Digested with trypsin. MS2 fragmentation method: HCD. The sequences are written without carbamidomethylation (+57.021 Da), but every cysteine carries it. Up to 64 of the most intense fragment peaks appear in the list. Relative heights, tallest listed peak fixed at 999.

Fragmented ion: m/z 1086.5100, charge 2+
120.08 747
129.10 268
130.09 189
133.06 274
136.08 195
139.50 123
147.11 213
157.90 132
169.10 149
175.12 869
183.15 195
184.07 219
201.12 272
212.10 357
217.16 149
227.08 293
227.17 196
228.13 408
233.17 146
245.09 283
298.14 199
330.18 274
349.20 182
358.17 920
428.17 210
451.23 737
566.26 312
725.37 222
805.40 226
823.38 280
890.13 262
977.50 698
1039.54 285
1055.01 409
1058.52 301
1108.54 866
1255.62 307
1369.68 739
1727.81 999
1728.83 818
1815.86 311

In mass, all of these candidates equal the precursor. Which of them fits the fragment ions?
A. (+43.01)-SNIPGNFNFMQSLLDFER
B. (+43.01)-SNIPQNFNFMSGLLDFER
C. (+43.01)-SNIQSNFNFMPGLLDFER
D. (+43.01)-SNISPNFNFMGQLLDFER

(+43.01)-SNISPNFNFMGQLLDFER, labeled D.

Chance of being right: 99%
Peak annotations: F immonium 120.08, y1 175.12, int IS 201.12, int PN 212.10, b2-H2O 227.08, int LL 227.17, int NI 228.13, b2 245.09, a3 330.18, b3 358.17, b4-NH3 428.17, y3 451.23, y4 566.26, y8 977.50, y9 1108.54, y10 1255.62, y11 1369.68, y14 1727.81